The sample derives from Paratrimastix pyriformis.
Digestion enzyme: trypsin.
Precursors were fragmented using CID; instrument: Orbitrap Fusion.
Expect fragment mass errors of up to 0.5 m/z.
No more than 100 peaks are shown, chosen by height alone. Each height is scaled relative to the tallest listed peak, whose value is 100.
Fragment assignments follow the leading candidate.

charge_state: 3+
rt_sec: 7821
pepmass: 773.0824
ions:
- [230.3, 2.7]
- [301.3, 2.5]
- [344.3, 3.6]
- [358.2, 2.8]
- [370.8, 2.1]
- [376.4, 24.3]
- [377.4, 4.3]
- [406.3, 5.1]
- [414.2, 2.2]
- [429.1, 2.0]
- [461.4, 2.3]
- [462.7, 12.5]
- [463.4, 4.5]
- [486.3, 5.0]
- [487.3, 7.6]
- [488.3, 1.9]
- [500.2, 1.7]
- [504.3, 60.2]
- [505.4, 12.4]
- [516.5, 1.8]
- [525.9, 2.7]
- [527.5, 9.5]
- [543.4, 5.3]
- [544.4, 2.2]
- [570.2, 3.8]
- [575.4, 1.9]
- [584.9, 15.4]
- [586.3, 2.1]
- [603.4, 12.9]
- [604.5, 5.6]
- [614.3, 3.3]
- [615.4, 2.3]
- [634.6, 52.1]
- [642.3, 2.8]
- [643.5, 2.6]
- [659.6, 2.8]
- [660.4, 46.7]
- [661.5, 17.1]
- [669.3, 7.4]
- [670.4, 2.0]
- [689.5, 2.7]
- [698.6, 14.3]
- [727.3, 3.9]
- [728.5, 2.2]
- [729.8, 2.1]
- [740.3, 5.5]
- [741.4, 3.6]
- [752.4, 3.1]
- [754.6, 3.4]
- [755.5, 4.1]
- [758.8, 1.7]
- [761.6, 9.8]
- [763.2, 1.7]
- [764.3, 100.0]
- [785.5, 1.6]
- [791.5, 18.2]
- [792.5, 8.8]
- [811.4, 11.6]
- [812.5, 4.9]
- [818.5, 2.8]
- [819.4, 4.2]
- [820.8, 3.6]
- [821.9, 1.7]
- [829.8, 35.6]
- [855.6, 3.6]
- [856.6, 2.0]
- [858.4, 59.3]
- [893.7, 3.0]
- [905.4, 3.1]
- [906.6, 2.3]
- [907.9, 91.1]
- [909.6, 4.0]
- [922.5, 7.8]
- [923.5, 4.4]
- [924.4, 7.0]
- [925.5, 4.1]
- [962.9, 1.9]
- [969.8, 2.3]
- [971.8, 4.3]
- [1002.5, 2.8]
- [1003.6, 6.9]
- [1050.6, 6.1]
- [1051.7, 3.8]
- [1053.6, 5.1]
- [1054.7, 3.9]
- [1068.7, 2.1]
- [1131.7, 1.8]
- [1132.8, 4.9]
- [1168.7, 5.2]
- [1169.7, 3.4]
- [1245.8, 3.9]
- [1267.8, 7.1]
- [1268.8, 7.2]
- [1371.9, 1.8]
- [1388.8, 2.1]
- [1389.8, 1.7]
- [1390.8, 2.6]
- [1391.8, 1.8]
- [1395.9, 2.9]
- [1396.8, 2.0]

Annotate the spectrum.
376.4 -> y1 +K(tmt), 504.3 -> y2 +Q, 603.4 -> y3 +V, 660.4 -> y4 +G, 791.5 -> y5 +M, 922.5 -> y6 +M, 1050.6 -> y7 +Q, 344.3 -> b1 +(tmt)-N, 570.2 -> b3 +PE, 669.3 -> b4 +V, 811.4 -> b6 +AA, 924.4 -> b7 +L, 462.7 -> b7++, 1053.6 -> b8 +E, 527.5 -> b8++, 584.9 -> b9++ +D, 1267.8 -> b10 +V, 634.6 -> b10++, 1395.9 -> b11 +Q, 698.6 -> b11++, 764.3 -> b12++ +M, 829.8 -> b13++ +M, 858.4 -> b14++ +G, 907.9 -> b15++ +V, 486.3 -> y2-H2O, 487.3 -> y2-NH3, 377.4 -> y1 isotope, 488.3 -> y2-NH3 isotope, 505.4 -> y2 isotope, 604.5 -> y3 isotope, 661.5 -> y4 isotope, 670.4 -> b4 isotope, 792.5 -> y5 isotope, 812.5 -> b6 isotope, 923.5 -> y6 isotope, 925.5 -> b7 isotope, 1051.7 -> y7 isotope, 1054.7 -> b8 isotope, 1396.8 -> b11 isotope

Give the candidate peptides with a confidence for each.
1. (tmt)-NPEVAALEDVQMMGVQK(tmt) (0.99)

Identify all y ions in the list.
y1, y2, y3, y4, y5, y6 and y7.

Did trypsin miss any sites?
Count: 0.